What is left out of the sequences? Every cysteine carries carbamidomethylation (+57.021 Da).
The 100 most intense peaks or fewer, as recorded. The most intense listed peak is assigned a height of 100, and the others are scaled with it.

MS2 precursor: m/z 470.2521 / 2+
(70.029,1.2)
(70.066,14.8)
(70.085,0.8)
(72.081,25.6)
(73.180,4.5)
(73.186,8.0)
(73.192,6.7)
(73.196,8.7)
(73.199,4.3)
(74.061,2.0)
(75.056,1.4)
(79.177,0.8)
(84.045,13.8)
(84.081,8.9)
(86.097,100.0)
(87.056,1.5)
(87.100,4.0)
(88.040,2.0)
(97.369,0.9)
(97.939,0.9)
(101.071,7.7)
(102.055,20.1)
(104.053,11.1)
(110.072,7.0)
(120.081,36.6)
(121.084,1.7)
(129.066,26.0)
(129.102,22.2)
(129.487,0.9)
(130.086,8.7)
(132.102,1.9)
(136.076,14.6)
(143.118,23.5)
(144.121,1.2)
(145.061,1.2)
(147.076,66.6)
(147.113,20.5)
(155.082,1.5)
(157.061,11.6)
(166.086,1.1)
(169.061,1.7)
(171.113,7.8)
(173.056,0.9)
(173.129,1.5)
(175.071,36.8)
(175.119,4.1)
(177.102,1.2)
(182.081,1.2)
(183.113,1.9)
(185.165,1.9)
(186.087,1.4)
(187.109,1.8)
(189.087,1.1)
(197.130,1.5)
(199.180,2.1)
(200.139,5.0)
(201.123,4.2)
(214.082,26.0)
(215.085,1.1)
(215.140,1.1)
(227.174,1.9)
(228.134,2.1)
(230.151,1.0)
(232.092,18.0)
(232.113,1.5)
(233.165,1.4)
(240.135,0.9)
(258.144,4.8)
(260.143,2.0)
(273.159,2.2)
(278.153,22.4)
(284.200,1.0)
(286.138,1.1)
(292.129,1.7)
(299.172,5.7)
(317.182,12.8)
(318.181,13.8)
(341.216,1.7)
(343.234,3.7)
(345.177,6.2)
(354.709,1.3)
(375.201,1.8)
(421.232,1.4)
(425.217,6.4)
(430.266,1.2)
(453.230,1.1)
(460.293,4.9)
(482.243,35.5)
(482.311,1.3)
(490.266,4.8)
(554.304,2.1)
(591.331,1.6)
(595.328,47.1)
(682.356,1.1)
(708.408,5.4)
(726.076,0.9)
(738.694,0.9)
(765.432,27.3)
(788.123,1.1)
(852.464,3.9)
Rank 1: SSGILGFMK, probability 99%
Bond coverage: 8 of 8; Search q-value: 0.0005; Order not fixed by the main ion series: none
Explained peaks: 84.081 imm K-NH3, 86.097 imm L/I, 87.100 imm L/I isotope, 104.053 imm M, 120.081 imm F, 121.084 imm F isotope, 129.102 y1-H2O, 130.086 y1-NH3, 143.118 GI-CO internal, 144.121 GI-CO internal isotope, 145.061 SG internal, 147.076 a2, 147.113 y1, 157.061 b2-H2O, 171.113 GI internal, 175.071 b2, 199.180 IL-CO internal, 214.082 b3-H2O, 215.085 b3-H2O isotope, 227.174 IL internal, 232.092 b3, 240.135 SGI-H2O internal, 258.144 SGI internal, 260.143 y2-H2O, 278.153 y2, 317.182 a4, 318.181 LGF internal, 341.216 GILG internal, 345.177 b4, 354.709 y6 2+, 425.217 y3, 482.243 y4, 595.328 y5, 708.408 y6, 765.432 y7, 852.464 y8

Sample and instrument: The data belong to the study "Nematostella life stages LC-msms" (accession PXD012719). Source species: Nematostella vectensis. Cleaved with trypsin. What were the spectra measured on? Q Exactive. Fragment peaks have been charge-reduced to 1+ wherever their charge could be determined.